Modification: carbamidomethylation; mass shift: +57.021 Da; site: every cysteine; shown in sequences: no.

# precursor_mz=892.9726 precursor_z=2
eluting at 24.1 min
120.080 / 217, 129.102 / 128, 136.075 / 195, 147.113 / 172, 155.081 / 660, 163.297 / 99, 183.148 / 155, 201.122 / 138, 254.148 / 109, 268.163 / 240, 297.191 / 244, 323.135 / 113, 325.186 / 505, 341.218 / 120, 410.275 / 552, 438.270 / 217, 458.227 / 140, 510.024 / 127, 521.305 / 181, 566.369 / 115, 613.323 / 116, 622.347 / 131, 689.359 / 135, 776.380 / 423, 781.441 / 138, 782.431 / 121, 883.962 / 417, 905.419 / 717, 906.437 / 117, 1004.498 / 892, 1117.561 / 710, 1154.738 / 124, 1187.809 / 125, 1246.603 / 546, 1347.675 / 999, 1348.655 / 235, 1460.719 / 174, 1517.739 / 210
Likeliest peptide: PGLGLTELVESLENASR
Est. probability: 99%
Runners-up: none in contention
Error: -0.5 ppm
Explained intensity: 66%
Bonds covered: 9 of 16
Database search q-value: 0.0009
From protein: Methionine aminopeptidase 2 (metap2, Q55C21)
Species: Dictyostelium discoideum
Order not shown by the fragments: P1-G2, E7-L8, L12-R17
Labelled peaks: {"689.359": "y6", "776.380": "y7", "905.419": "y8", "1004.498": "y9", "1246.603": "y11", "1347.675": "y12", "155.081": "b2", "268.163": "b3", "325.186": "b4", "438.270": "b5", "781.441": "b8", "521.305": "b6-H2O", "297.191": "a4", "410.275": "a5", "883.962": "parent-H2O++", "201.122": "int. SL", "341.218": "int. GLGL"}

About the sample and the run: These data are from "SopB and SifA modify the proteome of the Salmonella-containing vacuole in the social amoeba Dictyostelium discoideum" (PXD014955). The study's record names Dictyostelium discoideum and Salmonella enterica subsp. enterica serovar Typhimurium str. 14028S. Sample details: fraction: gel slice 5. Protein digestion was performed with trypsin. MS/MS on Q Exactive, fragmentation by HCD.